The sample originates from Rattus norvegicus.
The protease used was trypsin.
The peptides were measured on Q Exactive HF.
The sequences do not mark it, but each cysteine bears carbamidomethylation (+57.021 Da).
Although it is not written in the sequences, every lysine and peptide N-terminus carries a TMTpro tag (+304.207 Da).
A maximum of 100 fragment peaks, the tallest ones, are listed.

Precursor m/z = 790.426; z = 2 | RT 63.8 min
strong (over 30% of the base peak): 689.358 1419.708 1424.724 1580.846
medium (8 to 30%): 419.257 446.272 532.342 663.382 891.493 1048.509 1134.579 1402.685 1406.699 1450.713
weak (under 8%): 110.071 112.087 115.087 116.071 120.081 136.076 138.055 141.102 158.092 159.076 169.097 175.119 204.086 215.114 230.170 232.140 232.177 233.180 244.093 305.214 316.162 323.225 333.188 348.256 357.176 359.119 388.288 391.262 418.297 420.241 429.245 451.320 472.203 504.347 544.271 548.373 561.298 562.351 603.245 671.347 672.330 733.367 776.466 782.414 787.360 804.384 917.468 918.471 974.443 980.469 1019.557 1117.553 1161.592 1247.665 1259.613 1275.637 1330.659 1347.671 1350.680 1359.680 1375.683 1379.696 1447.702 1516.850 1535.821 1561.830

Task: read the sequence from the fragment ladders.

Given a precursor m/z of 790.426 and a charge of 2+, the neutral mass equals 1578.837 Da.

y series read C-terminus first; origin at water plus a proton (19.018):
y1 175.119: +156.101 = R
y2 232.140: +57.021 = G
y3 333.188: +101.048 = T
y4 446.272: +113.084 = L/I
y5 561.298: +115.026 = D
y6 689.358: +128.060 = Q
y7 804.384: +115.026 = D
y8 917.468: +113.084 = L/I
y9 1048.509: +131.041 = M
y10 1161.592: +113.083 = L/I
Interval from the last y ion to the full peptide (MH+): 418.25 = N with the terminal +304.21

b fragments, read from the N-terminus, starting with one proton (1.007):
b1 419.257: +418.250 = N with the terminal +304.21
b2 532.342: +113.085 = L/I
b3 663.382: +131.040 = M
b4 776.466: +113.084 = L/I
b5 891.493: +115.027 = D
b6 1019.557: +128.064 = Q
b7 1134.579: +115.022 = D
b8 1247.665: +113.086 = L/I
The last b ion falls 314.17 short of MH+ minus water, which corresponds to a gap that this step does not resolve

The peptide comes out as NIMLDQDITGR, calculated mass 1578.836 Da. Telling L from I takes more than these masses.

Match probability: 0.99
Peaks accounted for: [(112.087, "imm. R-NH3"), (158.092, "y1-NH3"), (175.119, "y1"), (215.114, "y2-NH3"), (232.140, "y2"), (305.214, "whole tag"), (316.162, "y3-NH3"), (333.188, "y3"), (357.176, "int(LDQ)"), (359.119, "int(DQD)"), (391.262, "a1"), (419.257, "b1"), (429.245, "y4-NH3"), (446.272, "y4"), (472.203, "int(LDQD)"), (504.347, "a2"), (532.342, "b2"), (544.271, "y5-NH3"), (561.298, "y5"), (663.382, "b3"), (671.347, "y6-H2O"), (672.330, "y6-NH3"), (689.358, "y6"), (776.466, "b4"), (787.360, "y7-NH3"), (804.384, "y7"), (891.493, "b5"), (917.468, "y8"), (1019.557, "b6"), (1048.509, "y9"), (1117.553, "b7-NH3"), (1134.579, "b7"), (1161.592, "y10"), (1247.665, "b8")]